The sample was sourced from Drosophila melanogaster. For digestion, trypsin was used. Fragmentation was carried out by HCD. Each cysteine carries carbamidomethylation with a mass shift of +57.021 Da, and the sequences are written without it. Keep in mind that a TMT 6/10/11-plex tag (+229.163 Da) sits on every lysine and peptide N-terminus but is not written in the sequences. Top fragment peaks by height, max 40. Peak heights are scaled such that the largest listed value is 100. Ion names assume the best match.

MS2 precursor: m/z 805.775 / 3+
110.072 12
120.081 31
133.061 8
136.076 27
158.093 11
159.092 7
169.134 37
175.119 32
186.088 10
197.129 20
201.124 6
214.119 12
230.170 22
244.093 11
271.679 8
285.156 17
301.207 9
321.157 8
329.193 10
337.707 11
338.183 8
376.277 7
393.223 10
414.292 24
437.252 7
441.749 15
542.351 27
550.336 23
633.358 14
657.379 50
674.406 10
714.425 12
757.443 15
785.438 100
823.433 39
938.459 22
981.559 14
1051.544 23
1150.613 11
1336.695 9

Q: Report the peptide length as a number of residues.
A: 20 residues.

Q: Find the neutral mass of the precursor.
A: (m/z − 1.00728) × 3 = 2414.303 Da.

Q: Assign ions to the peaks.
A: b5+ at 785.438, b4+ at 657.379, y7+ at 823.433, internal-PV-CO at 169.134, y1+ at 175.119, b3+ at 542.351, imm. Y at 136.076, b2+ at 414.292, y4+ at 550.336, y9+ at 1051.544, y8+ at 938.459, whole tag at 230.170, internal-PV at 197.129, internal-VNA at 285.156, a5+ at 757.443, b7+ at 981.559, internal-VN at 214.119, internal-QD at 244.093, y1-NH3+ at 158.093, y10+ at 1150.613, internal-NA at 186.088, b1+ at 301.207, y2+ at 338.183, y2-NH3+ at 321.157, y3+ at 437.252

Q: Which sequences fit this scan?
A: ALQDQPVVNAVIDGTDIVYR
Reliability: 99%
Close rivals: none